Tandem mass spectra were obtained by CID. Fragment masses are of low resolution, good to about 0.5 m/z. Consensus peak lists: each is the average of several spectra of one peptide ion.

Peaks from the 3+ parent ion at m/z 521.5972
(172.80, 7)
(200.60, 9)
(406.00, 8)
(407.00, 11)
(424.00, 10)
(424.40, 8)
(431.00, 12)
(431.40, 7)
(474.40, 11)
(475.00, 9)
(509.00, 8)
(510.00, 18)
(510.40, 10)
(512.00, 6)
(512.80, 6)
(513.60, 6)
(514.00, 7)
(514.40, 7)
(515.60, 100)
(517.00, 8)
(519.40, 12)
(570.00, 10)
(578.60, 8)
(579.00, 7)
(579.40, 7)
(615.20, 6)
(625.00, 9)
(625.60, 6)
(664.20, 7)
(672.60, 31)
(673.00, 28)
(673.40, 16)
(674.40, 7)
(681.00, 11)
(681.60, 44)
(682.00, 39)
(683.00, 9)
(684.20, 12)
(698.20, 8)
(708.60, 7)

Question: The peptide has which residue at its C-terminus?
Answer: It is lysine (K).

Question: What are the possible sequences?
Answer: SLIETATYNYIM(+15.99)K (secure)

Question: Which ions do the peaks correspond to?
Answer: y3 (407.00) | y6²⁺ (424.00) | b8-H2O²⁺ (431.00) | y7²⁺ (474.40) | y8²⁺ (510.00) | prec-H2O³⁺ (515.60) | y4 (570.00) | b10²⁺ (578.60) | b6 (615.20) | y10²⁺ (625.00) | y11²⁺ (681.60) | y5 (684.20) | b7-H2O (698.20) | b12²⁺ (708.60)

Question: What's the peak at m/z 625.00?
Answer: That peak, m/z 625.00, is y10²⁺: the last 10 residues (ETATYNYIMK), charge 2+.

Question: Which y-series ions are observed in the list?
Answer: y3, y4, y5, y6, y7, y8, y10 and y11.